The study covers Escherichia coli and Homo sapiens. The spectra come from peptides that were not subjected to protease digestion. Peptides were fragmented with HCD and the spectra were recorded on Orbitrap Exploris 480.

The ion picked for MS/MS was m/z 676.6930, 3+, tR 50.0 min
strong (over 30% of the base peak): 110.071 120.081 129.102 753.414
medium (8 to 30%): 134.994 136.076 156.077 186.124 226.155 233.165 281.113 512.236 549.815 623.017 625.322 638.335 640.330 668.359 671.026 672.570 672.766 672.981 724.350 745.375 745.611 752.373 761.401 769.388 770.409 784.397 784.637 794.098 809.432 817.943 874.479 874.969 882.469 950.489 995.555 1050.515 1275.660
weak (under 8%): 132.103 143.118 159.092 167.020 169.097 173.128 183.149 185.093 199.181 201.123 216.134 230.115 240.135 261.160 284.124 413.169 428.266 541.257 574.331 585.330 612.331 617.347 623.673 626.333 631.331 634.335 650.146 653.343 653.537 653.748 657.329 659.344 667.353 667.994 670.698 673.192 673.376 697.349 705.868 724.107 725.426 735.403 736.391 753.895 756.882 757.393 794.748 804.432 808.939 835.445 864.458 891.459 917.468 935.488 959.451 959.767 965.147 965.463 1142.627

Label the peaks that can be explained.
- y2, 281.11
- y8, 935.49
- y9, 1050.52
- y11, 1275.66
- y11²⁺, 638.34
- y14²⁺, 808.94
- y17²⁺, 950.49
- b2, 226.16
- b5, 541.26
- b6, 640.33
- b7, 753.41
- b13²⁺, 697.35
- b14²⁺, 761.40
- b15²⁺, 817.94
- b16²⁺, 874.48
- y8-H2O, 917.47
- y15-H2O²⁺, 864.46
- b7-H2O, 735.40
- b7-NH3, 736.39
- b15-NH3²⁺, 809.43
- a6, 612.33
- p-H2O³⁺, 670.70
- p-NH3³⁺, 671.03
- int. PGE, 284.12
- int. PGEE, 413.17
- int. PGEEV, 512.24
- int. PGEEVI, 625.32
- F immonium, 120.08

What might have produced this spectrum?
KPGEEVIPKDENGKILFD (prob. 99%)

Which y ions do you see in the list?
y2, y8, y9, y11, y14 and y17.

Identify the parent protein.
Aldo-keto reductase family 1 member C1 (AKR1C1, Q04828, Homo sapiens), residues 123 to 140 (other genes whose proteins hold it: 1).

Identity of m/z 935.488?
The peak at m/z 935.488 is y8: the last 8 residues (ENGKILFD), charge 1+.

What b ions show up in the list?
b2, b5, b6, b7, b13, b14, b15 and b16.